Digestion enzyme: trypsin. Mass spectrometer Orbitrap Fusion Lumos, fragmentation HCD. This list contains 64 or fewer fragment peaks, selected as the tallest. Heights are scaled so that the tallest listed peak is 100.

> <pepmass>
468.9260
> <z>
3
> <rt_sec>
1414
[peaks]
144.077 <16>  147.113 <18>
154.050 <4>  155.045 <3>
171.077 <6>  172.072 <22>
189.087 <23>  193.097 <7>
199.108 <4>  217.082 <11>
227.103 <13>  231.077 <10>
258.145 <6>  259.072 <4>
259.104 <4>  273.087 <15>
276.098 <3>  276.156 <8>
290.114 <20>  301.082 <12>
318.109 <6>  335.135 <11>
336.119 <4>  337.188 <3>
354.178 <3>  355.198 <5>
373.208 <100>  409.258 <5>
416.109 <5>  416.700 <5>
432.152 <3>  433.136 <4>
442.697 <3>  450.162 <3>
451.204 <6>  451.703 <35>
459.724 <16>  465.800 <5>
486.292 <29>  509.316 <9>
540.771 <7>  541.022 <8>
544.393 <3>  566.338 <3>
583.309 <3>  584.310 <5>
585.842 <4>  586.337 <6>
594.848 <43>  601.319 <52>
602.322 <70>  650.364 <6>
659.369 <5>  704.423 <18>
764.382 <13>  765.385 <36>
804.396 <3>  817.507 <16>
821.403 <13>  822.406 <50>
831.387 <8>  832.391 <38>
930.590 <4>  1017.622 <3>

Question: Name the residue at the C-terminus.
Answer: It is lysine (K).

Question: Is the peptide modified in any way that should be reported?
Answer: Yes, specifically carbamidomethylation on C8.

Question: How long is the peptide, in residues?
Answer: Length: 12 residues.

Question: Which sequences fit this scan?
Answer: SEGNSLIC(cam)LRKK
Confidence in the match: 99%

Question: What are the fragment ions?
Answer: 147.113 y1, 544.393 y4, 704.423 y5, 817.507 y6, 409.258 y6++, 930.590 y7, 465.800 y7++, 1017.622 y8, 509.316 y8++, 566.338 y9++, 594.848 y10++, 659.369 y11++, 217.082 b2, 585.842 y10-H2O++, 586.337 y10-NH3++, 650.364 y11-H2O++, 189.087 a2, 259.104 internal GNS
Probably co-isolated: NGYDLPEK/2 at m/z 468.23, with 172.072 b2, 276.156 y2, 335.135 b3, 373.208 y3, 450.162 b4, 486.292 y4, 601.319 y5, 764.382 y6, 821.403 y7